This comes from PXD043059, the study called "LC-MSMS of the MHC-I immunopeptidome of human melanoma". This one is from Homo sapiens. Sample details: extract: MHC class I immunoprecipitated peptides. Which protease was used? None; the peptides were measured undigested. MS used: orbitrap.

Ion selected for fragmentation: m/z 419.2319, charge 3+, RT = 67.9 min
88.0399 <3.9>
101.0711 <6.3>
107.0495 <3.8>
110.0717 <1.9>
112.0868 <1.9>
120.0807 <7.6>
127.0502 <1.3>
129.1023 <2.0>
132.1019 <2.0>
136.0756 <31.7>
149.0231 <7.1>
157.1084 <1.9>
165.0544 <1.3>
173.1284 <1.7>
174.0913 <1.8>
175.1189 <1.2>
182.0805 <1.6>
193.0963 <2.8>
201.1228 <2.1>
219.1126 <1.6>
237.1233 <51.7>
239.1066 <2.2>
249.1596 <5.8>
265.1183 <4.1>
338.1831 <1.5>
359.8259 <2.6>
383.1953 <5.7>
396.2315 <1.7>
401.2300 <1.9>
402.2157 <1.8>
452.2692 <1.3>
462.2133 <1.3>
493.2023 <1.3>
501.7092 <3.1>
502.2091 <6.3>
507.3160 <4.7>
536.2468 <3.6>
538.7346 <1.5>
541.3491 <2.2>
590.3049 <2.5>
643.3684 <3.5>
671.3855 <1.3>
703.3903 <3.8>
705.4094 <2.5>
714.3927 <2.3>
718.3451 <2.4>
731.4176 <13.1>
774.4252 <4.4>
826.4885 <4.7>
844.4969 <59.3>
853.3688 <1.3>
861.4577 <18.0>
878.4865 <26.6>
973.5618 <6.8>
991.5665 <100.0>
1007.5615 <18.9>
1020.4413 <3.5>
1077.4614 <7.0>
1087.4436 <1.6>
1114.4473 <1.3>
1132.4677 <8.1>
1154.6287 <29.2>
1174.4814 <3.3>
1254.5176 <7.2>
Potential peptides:
  TYISAIRERF | highly likely
Modifications: none
Intensity explained: 56%
Organism: Homo sapiens
Precursor neutral mass: 1254.674 Da
Annotation:
88.0399 <3.9> [unknown]
101.0711 <6.3> [unknown]
107.0495 <3.8> [unknown]
110.0717 <1.9> [unknown]
112.0868 <1.9> [Imm-R-NH3]
120.0807 <7.6> [Imm-F]
127.0502 <1.3> [unknown]
129.1023 <2.0> [unknown]
132.1019 <2.0> [unknown]
136.0756 <31.7> [Imm-Y]
149.0231 <7.1> [unknown]
157.1084 <1.9> [unknown]
165.0544 <1.3> [unknown]
173.1284 <1.7> [int(IS-CO)]
174.0913 <1.8> [unknown]
175.1189 <1.2> [unknown]
182.0805 <1.6> [unknown]
193.0963 <2.8> [unknown]
201.1228 <2.1> [int(IS)]
219.1126 <1.6> [unknown]
237.1233 <51.7> [a2]
239.1066 <2.2> [unknown]
249.1596 <5.8> [unknown]
265.1183 <4.1> [b2]
338.1831 <1.5> [unknown]
359.8259 <2.6> [unknown]
383.1953 <5.7> [unknown]
396.2315 <1.7> [y6++]
401.2300 <1.9> [unknown]
402.2157 <1.8> [unknown]
452.2692 <1.3> [unknown]
462.2133 <1.3> [unknown]
493.2023 <1.3> [unknown]
501.7092 <3.1> [unknown]
502.2091 <6.3> [unknown]
507.3160 <4.7> [unknown]
536.2468 <3.6> [unknown]
538.7346 <1.5> [unknown]
541.3491 <2.2> [unknown]
590.3049 <2.5> [y4-NH3]
643.3684 <3.5> [unknown]
671.3855 <1.3> [unknown]
703.3903 <3.8> [y5-NH3]
705.4094 <2.5> [unknown]
714.3927 <2.3> [unknown]
718.3451 <2.4> [unknown]
731.4176 <13.1> [unknown]
774.4252 <4.4> [y6-NH3]
826.4885 <4.7> [unknown]
844.4969 <59.3> [unknown]
853.3688 <1.3> [unknown]
861.4577 <18.0> [y7-NH3]
878.4865 <26.6> [y7]
973.5618 <6.8> [y8-H2O]
991.5665 <100.0> [y8]
1007.5615 <18.9> [unknown]
1020.4413 <3.5> [unknown]
1077.4614 <7.0> [unknown]
1087.4436 <1.6> [unknown]
1114.4473 <1.3> [unknown]
1132.4677 <8.1> [unknown]
1154.6287 <29.2> [y9]
1174.4814 <3.3> [unknown]
1254.5176 <7.2> [unknown]